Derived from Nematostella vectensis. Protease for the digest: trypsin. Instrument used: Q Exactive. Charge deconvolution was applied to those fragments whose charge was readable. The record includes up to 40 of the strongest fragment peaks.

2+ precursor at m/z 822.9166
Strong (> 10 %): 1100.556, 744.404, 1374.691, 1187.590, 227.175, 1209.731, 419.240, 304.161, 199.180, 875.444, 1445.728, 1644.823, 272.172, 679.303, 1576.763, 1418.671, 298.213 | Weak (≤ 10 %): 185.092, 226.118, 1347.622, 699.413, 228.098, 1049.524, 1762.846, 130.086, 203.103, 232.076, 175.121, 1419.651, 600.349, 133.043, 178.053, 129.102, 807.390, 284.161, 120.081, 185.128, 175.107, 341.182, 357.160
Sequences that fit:
- LLAC[Carbamidomethyl]SPQMPLDFPR, very strong, 99%
Error: +1.4 ppm; Share of listed intensity explained: 62%; Cleavages seen: 9 of 13; Protein match: CS domain-containing protein (NEMVEDRAFT_v1g245344, A7SHP9); Residues: 441-454; Taxon: Nematostella vectensis; Stretches of unproven order: P6-Q7, P9-D11
Peaks accounted for:
immonium F: 120.081
immonium C(cam): 133.043
y1: 175.121
int(SP): 185.092
int(LA): 185.128
a2: 199.180
int(PQ): 226.118
b2: 227.175
int(AC[Carbamidomethyl]): 232.076
y2: 272.172
b3: 298.213
int(PQM): 357.160
y3: 419.240
y6: 744.404
y7: 875.444
y9: 1100.556
y10: 1187.590
y11: 1347.622
prec: 1644.823